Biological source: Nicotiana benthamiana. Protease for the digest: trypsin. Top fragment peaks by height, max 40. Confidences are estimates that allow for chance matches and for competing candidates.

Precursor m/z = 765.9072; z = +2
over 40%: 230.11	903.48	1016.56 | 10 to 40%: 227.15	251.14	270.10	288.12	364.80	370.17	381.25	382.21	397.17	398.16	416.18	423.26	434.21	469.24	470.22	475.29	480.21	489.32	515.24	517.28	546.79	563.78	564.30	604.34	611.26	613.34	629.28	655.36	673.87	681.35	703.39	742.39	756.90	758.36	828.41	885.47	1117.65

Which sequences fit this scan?
1. DATQVLAEVEEAKK: confident, 99%

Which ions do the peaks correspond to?
475.29,y(4)
604.34,y(5)
703.39,y(6)
903.48,y(8)
1016.56,y(9)
288.12,b(3)
416.18,b(4)
515.24,b(5)
828.41,b(8)
885.47,y(8)-H2O
613.34,y(11)-H2O^2+
398.16,b(4)-H2O
681.35,b(7)-H2O
756.90,precursor-H2O^2+